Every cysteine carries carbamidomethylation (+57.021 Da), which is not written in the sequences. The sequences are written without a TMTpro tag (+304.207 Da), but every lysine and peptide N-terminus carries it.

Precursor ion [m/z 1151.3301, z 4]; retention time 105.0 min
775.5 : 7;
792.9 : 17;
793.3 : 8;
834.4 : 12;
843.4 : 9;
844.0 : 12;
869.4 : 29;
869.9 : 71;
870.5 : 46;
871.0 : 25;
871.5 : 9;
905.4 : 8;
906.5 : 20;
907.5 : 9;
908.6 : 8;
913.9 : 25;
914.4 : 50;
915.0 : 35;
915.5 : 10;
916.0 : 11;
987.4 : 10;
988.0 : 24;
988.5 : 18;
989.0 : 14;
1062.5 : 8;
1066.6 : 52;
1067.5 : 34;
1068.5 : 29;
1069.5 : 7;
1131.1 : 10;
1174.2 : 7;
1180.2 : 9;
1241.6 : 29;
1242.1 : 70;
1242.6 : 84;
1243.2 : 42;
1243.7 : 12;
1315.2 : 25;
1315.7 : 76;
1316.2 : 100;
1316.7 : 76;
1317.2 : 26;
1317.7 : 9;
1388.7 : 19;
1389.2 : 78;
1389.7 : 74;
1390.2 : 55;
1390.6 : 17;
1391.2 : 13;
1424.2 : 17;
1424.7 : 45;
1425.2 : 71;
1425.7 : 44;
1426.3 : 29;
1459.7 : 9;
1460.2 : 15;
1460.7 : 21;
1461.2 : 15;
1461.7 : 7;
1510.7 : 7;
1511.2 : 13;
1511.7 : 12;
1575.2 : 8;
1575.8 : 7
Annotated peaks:
775.5 b_5
906.5 b_6
907.5 b_6 isotope
1066.6 b_7
1067.5 b_7 isotope
1242.1 y_19^2+
1315.7 y_20^2+
1389.2 y_21^2+
1424.7 y_22^2+
1460.2 y_23^2+
1460.7 y_10-H2O
1510.7 y_24^2+
Plausible peptides: {"ATIANMCPEYGATAAFFPVDEVSITYLVQTGRDEEK": "90%"}
PTMs: only the fixed ones
Mass error: -0.9 ppm
Intensity explained: 25%
Backbone bonds with an ion: 9 of 35
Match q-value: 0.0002
Source protein: Cytoplasmic aconitate hydratase (ACO1, P21399)
Location: 294-329
Organism: Homo sapiens
Residues the ladder does not order: A1-N5, P8-A12, P18-K36

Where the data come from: The sample analysed here came from Homo sapiens. Recorded for this sample: material: cultured cells; mixed conditions: mesothelioma patient-derived cell lines 7T, 8T, 13T and healthy primary control cells. The sample was digested using trypsin. Spectra were recorded on Orbitrap Fusion Lumos using CID fragmentation. Fragment tolerance: 0.5 m/z.